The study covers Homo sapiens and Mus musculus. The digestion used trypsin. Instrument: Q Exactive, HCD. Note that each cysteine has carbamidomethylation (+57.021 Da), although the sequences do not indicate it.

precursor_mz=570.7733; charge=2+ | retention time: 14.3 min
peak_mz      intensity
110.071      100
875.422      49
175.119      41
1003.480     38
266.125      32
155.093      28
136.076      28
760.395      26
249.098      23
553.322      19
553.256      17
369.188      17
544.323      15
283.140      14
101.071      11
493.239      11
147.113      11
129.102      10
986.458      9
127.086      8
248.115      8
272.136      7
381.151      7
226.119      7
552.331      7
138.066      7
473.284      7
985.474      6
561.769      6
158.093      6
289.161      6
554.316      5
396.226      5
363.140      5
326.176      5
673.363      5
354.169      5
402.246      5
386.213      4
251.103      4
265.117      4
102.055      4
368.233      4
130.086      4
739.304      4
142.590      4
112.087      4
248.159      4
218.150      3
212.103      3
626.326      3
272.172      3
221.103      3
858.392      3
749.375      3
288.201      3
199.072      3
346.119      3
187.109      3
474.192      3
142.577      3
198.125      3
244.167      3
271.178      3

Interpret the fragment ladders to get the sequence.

Since the precursor at m/z 570.7733 has charge 2+, its neutral mass is 1139.532 Da.

The y series goes from the C-terminus, and its starting value is water plus a proton (19.018):
y1 175.119: +156.101 = R
y2 289.161: +114.042 = N
y3 402.246: +113.085 = L/I
y4 473.284: +71.038 = A
y5 544.323: +71.039 = A
y6 673.363: +129.040 = E
y7 760.395: +87.032 = S
y8 875.422: +115.027 = D
y9 1003.480: +128.058 = Q
Subtracting the last y ion from MH+: 137.06 = H

The b ladder begins at 1.007 (a proton) and is read from the N-terminus:
b2 266.125: +265.118 = possibly H + Q (order not shown)
b3 381.151: +115.026 = D
b? 739.304: +358.153 = a gap, not read here
Between the last b ion and the whole peptide (MH+ - H2O): 383.22 = a gap, not read here

The peptide in the match is HQDSEAAINR, at 1139.532 Da by calculation. These steps cannot tell L from I.

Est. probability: 0.99
Ions assigned: 110.071 = Imm-H | 875.422 = y8 | 175.119 = y1 | 1003.480 = y9 | 266.125 = b2 | 760.395 = y7 | 249.098 = b2-17 | 544.323 = y5 | 101.071 = Imm-Q | 493.239 = y9-18^2 | 986.458 = y9-17 | 248.115 = b2-18 | 272.136 = y2-17 | 381.151 = b3 | 473.284 = y4 | 985.474 = y9-18 | 561.769 = p-18^2 | 158.093 = y1-17 | 289.161 = y2 | 363.140 = b3-18 | 673.363 = y6 | 402.246 = y3 | 102.055 = Imm-E | 739.304 = b7 | 112.087 = Imm-R-17 | 858.392 = y8-17